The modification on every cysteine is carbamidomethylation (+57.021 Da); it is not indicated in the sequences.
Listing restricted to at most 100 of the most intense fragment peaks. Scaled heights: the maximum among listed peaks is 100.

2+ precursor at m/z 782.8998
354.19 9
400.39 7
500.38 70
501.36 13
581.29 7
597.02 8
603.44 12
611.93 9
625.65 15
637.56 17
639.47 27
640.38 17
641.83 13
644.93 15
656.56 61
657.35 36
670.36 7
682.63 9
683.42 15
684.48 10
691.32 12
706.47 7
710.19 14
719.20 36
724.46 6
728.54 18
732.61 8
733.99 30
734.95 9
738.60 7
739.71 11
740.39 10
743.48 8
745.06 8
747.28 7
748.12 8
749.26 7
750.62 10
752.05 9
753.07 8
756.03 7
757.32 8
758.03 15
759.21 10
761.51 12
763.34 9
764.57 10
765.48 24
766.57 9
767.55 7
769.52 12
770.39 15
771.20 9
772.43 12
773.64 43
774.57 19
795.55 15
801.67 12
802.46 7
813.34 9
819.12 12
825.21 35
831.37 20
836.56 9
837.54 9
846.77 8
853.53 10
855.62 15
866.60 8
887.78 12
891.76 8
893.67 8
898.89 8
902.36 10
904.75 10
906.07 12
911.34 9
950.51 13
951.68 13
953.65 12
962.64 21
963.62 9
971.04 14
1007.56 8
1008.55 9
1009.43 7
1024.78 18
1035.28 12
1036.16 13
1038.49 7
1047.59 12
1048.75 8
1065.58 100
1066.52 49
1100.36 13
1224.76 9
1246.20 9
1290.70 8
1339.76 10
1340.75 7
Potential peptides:
- KPDFDAYIDPQKK: 0.99
Calculated monoisotopic mass: 1563.7933 Da
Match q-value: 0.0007
Source protein: Phosphoribulokinase, chloroplastic (PRKA, P19824)
Position in protein: 210-222
Fragment matches: 1065.58 (b(9)); 500.38 (y(4)); 1066.52 (b(9)+i); 773.64 (parent-H2O²⁺); 719.20 (y(12)²⁺); 962.64 (y(8)); 728.54 (y(6)); 501.36 (y(4)+i); 950.51 (b(8)); 603.44 (b(5)); 1047.59 (b(9)-H2O); 1339.76 (y(11)); 1224.76 (y(10)); 837.54 (b(7)); 963.62 (y(8)+i); 1048.75 (b(9)-H2O+i); 1290.70 (b(11)); 891.76 (y(7)); 1340.75 (y(11)+i); 670.36 (y(11)²⁺)

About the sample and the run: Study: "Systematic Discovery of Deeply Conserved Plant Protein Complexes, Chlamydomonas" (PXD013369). The sample under study is from Chlamydomonas reinhardtii. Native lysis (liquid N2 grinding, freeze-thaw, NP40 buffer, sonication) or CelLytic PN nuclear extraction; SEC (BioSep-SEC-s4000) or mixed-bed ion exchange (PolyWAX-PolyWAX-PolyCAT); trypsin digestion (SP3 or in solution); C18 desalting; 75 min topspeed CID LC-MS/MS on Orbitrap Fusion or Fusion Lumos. The sample: run type: fraction series; strain: UTEX 2337 (cell wall-less); material: whole cells; extract: nuclear extract (CelLytic PN kit); method: size exclusion fractionation (BioSep-SEC-s4000), Orbitrap Fusion; fraction: 34. The proteins underwent trypsin digestion. MS2 resolution: low (0.5 m/z tolerance).